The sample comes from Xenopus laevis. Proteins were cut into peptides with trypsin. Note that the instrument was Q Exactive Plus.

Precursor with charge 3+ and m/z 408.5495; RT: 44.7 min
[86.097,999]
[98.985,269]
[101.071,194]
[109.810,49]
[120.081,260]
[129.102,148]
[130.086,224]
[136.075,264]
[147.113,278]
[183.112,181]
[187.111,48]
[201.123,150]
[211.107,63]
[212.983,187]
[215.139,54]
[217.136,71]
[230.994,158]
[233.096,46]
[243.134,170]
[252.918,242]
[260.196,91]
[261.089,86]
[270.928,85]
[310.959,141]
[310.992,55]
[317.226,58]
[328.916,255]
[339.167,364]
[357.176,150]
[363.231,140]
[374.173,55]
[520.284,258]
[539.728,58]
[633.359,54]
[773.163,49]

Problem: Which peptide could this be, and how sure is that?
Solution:
#1 EVQYAIEMIK (99%)

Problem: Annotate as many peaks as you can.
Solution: y1 +K at 147.11, y2 +I at 260.20, y4 +EM at 520.28, y5 +I at 633.36, b3 +EVQ at 357.18, y1-H2O at 129.10, y1-NH3 at 130.09, b2-H2O at 211.11, b3-H2O at 339.17, a2 at 201.12, int. IE-CO at 215.14, int. EM-CO at 233.10, int. IE at 243.13, int. EM at 261.09, int. IEM at 374.17, immonium L/I at 86.10, immonium Q at 101.07, immonium Y at 136.08

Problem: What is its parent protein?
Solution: Protein farnesyltransferase/geranylgeranyltransferase type-1 subunit alpha (fnta.S, A9ULW7), residues 252 to 261.